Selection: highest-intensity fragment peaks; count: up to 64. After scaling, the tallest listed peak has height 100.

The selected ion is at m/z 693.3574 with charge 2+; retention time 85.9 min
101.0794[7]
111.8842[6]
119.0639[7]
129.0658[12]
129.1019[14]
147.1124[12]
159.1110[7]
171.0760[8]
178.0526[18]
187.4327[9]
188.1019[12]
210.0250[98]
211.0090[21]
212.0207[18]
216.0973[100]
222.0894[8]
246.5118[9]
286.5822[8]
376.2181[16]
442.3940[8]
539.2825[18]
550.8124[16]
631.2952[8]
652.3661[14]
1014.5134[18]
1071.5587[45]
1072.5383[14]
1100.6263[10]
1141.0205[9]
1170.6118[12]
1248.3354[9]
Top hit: TNVGSQFLYTQK [almost certain]
PTMs: none; Calculated mass: 1384.6987 Da; Intensity explained: 38%; Bonds covered: 6 of 11; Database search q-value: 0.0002; Residues the ladder does not order: T1-N2, V3-G4, S5-F7, T10-Q11
Assignments:
m/z 129.1019: y1-H2O
m/z 147.1124: y1
m/z 188.1019: a2
m/z 216.0973: b2
m/z 376.2181: y3
m/z 539.2825: y4
m/z 652.3661: y5
m/z 1014.5134: y8
m/z 1170.6118: y10

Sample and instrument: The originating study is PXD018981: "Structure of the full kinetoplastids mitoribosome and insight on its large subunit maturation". Organisms in this study: Leishmania tarentolae and Trypanosoma cruzi cruzi. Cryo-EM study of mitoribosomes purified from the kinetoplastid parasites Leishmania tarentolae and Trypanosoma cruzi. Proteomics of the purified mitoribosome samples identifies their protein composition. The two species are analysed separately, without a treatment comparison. Digestion protease: trypsin. Recorded on Q Exactive.